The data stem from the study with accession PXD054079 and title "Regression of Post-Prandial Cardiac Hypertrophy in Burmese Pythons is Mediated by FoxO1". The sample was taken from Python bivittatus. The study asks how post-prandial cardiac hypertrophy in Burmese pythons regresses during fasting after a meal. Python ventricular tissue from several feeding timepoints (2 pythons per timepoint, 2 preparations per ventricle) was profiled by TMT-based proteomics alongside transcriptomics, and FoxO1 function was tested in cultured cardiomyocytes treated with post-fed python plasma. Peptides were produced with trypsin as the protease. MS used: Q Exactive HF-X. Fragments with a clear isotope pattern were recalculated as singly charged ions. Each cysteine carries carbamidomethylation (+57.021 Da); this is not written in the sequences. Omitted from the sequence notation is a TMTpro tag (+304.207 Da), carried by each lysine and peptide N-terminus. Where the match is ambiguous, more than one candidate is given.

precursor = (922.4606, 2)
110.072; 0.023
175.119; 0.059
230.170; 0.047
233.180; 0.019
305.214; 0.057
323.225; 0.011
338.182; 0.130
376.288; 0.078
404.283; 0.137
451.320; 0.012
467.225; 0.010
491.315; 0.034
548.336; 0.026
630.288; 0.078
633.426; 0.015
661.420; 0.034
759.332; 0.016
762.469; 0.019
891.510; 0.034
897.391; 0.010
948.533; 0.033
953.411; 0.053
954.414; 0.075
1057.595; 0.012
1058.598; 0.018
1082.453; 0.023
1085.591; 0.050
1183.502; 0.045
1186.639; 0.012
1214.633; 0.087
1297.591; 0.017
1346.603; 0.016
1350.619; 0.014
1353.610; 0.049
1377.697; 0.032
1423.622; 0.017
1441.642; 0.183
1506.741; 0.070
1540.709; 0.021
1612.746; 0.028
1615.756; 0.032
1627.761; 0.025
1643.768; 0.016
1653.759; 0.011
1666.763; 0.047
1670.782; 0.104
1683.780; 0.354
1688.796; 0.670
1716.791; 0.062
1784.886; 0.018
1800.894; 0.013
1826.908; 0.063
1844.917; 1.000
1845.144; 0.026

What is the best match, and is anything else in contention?
* VSGLTEGHEYEYR	99%

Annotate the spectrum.
* 110.072 = immonium H
* 175.119 = y1
* 305.214 = intact tag
* 338.182 = y2
* 376.288 = a1
* 404.283 = b1
* 467.225 = y3
* 491.315 = b2
* 548.336 = b3
* 630.288 = y4
* 633.426 = a4
* 661.420 = b4
* 759.332 = y5
* 762.469 = b5
* 891.510 = b6
* 948.533 = b7
* 953.411 = y7
* 1057.595 = a8
* 1082.453 = y8
* 1085.591 = b8
* 1183.502 = y9
* 1186.639 = a9
* 1214.633 = b9
* 1353.610 = y11
* 1377.697 = b10
* 1423.622 = y12-NH3
* 1506.741 = b11